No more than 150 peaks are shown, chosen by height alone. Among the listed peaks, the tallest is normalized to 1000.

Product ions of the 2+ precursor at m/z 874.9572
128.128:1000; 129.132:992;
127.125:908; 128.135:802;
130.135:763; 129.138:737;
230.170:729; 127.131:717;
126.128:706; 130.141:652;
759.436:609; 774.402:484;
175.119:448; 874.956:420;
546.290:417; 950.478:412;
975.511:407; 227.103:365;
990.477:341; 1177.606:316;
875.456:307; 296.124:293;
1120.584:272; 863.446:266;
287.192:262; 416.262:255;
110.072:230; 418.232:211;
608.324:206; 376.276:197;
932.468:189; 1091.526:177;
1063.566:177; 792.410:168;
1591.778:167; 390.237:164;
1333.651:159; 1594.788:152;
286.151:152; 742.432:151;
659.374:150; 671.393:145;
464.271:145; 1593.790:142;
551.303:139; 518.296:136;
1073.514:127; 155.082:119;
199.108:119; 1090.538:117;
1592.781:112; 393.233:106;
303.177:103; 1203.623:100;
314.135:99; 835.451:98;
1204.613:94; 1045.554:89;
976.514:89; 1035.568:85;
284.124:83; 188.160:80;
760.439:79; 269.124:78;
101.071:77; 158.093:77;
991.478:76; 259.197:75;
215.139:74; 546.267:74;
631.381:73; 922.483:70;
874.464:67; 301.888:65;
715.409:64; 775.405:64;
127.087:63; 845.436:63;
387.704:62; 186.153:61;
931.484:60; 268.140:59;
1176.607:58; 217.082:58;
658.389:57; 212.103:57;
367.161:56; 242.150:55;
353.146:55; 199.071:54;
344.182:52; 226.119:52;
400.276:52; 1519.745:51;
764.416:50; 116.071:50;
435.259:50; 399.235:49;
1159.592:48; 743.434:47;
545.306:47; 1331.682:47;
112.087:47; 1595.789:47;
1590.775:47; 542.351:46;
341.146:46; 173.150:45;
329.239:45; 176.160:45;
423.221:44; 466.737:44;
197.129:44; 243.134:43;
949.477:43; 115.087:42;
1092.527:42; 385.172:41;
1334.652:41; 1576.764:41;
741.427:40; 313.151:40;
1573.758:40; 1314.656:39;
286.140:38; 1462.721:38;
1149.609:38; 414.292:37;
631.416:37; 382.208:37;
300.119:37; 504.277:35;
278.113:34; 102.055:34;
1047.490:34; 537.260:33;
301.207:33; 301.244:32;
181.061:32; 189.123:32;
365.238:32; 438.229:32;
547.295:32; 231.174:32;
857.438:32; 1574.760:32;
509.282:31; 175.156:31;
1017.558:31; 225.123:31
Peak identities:
101.071,immonium Q
102.055,immonium E
112.087,immonium R-17
126.128,tag reporter
127.125,tag reporter
127.131,tag reporter
128.128,tag reporter
128.135,tag reporter
129.132,tag reporter
129.138,tag reporter
130.135,tag reporter
130.141,tag reporter
158.093,y(1)-17
175.119,y(1)
230.170,cleaved tag
231.174,cleaved tag iso1
259.197,a(1)
286.151,y(2)-17
287.192,b(1)
303.177,y(2)
344.182,int TLE
390.237,a(2)
399.235,y(3)-17
416.262,y(3)
418.232,b(2)
518.296,a(3)
537.260,y(9)-17^2
545.306,y(4)
546.290,b(3)
547.295,b(3) iso1
631.381,a(4)
658.389,y(5)
659.374,b(4)
741.427,y(6)-18
759.436,y(6)
760.439,y(6) iso1
774.402,b(5)
775.405,b(5) iso1
857.438,b(6)-18
874.956,parent^2
875.456,parent^2 iso1
975.511,y(8)
976.514,y(8) iso1
990.477,b(7)
991.478,b(7) iso1
1073.514,b(8)-18
1090.538,y(9)
1091.526,b(8)
1092.527,b(8) iso1
1203.623,y(10)
1314.656,y(11)-17
1331.682,y(11)
1333.651,b(10)
1334.652,b(10) iso1
1462.721,y(12)
Proposed peptide: [+229.1629]-GMQIDTDTLEIQR [very high]
Cleavages seen: 11 of 12 | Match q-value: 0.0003 | Protein: Nebulette (Nebl, B7ZCI2) | Precursor neutral mass: 1747.900 Da

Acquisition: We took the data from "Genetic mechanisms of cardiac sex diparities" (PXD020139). Source organism: Mus musculus. The sample: material: heart; mixed conditions: sexes and strains or genotypes in one TMT set; fraction: 3. The digest was prepared with trypsin. The mass spectrometer used was Q Exactive HF, with HCD as the fragmentation method.